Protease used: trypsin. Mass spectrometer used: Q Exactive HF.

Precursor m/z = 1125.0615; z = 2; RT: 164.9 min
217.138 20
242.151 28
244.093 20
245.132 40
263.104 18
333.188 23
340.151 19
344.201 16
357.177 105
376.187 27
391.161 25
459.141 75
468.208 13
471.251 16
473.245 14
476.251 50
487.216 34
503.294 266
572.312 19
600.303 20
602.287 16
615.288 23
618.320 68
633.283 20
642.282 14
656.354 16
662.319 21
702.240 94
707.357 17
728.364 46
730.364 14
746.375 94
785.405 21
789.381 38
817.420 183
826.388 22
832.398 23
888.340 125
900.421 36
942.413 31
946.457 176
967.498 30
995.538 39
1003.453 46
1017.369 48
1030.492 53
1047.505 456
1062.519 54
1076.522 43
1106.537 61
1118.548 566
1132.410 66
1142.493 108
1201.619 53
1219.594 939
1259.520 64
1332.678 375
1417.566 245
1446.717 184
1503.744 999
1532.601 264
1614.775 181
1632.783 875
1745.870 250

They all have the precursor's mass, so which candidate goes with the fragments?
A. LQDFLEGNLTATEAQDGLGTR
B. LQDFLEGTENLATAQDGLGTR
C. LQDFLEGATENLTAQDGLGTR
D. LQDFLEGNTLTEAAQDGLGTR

Best fit: A

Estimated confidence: 99%
Fragment ions: 1503.74 is b14 | 1219.59 is y12 | 1632.78 is y16 | 1118.55 is y11 | 1047.51 is y10 | 1332.68 is y13 | 503.29 is y5 | 1745.87 is y17 | 1446.72 is y14 | 817.42 is y8 | 1614.78 is b15-NH3 | 946.46 is y9 | 357.18 is b3 | 746.38 is b6 | 618.32 is y6 | 1030.49 is y10-NH3 | 728.36 is b6-H2O | 900.42 is b8-NH3 | 487.22 is b4-NH3 | 242.15 is b2 | 376.19 is int DFL | 391.16 is int QDF | 333.19 is y3 | 244.09 is int QD | 600.30 is b5-NH3 | 340.15 is b3-NH3 | 263.10 is int DF